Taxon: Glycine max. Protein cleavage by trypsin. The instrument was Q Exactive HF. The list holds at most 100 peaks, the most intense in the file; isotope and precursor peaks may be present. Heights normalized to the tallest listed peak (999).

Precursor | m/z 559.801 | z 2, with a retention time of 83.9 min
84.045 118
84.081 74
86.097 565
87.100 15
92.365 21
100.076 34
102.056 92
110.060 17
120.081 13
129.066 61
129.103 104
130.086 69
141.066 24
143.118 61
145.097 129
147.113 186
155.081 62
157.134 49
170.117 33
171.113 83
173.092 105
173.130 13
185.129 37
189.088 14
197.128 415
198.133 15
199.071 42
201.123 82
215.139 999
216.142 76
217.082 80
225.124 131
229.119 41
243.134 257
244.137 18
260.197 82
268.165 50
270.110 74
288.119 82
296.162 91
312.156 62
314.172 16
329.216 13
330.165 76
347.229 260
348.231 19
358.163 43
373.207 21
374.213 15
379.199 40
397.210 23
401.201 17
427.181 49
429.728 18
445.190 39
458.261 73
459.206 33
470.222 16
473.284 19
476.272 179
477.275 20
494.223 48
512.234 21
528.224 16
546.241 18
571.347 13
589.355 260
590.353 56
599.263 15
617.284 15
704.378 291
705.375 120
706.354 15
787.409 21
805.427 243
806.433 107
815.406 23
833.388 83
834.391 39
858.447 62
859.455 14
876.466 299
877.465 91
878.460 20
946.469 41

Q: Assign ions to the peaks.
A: 215.139 (a2), 86.097 (imm. L/I), 876.466 (y8), 704.378 (y6), 347.229 (y3), 589.355 (y5), 243.134 (b2), 805.427 (y7), 147.113 (y1), 476.272 (y4), 225.124 (b2-18), 145.097 (internal AT-28), 705.375 (y6 isotope), 84.045 (imm. E-18), 806.433 (y7 isotope), 173.092 (internal AT), 129.103 (y1-18), 102.056 (a1), 877.465 (y8 isotope), 296.162 (b3-18), 260.197 (y2), 288.119 (internal ATD), 201.123 (internal SL), 217.082 (internal TD), 330.165 (internal TDI), 216.142 (a2 isotope), 84.081 (imm. K-17), 270.110 (internal ATD-18), 458.261 (y4-18), 130.086 (y1-17), 312.156 (internal TDI-18), 155.081 (internal AT-18), 157.134 (internal LA-28), 358.163 (internal DIE), 199.071 (internal TD-18), 229.119 (internal DI), 445.190 (internal DIES), 185.129 (internal LA), 459.206 (internal TDIE), 397.210 (b4-18), 512.234 (b5-18), 477.275 (y4 isotope), 348.231 (y3 isotope), 429.728 (y8-18^2), 244.137 (b2 isotope), 401.201 (internal LATD), 314.172 (b3), 87.100 (imm. L/I isotope), 189.088 (internal TD-28), 173.130 (internal SL-28), 571.347 (y5-18), 329.216 (y3-18)

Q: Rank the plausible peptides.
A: ELATDIESLK, 99%

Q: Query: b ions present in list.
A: b2 and b3.